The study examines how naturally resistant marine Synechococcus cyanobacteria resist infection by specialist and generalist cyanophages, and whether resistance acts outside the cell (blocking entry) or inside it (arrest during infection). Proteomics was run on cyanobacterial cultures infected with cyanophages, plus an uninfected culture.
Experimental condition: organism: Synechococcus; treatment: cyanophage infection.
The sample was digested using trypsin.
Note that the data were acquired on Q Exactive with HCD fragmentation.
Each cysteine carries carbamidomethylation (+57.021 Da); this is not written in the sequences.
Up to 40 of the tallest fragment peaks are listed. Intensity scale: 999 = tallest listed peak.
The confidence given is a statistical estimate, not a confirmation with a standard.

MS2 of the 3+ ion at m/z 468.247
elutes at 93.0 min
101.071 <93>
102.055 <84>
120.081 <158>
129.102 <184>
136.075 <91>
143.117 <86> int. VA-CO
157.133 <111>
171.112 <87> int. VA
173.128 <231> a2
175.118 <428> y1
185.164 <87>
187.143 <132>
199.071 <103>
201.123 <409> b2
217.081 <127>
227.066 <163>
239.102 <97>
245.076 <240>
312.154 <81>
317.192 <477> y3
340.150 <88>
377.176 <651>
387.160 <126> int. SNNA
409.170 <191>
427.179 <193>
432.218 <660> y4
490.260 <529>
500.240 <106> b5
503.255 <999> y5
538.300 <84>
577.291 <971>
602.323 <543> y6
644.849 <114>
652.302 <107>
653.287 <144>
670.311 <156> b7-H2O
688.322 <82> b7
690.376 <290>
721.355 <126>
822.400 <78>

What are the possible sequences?
1. ISNNASTIVAS[+27.9949]AAR [90%]

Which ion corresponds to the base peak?
Peak at m/z 503.255, assigned y5: the last 5 residues (ASAAR), charge 1+.

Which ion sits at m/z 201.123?
The peak at m/z 201.123 is b2: the first 2 residues (IS), charge 1+.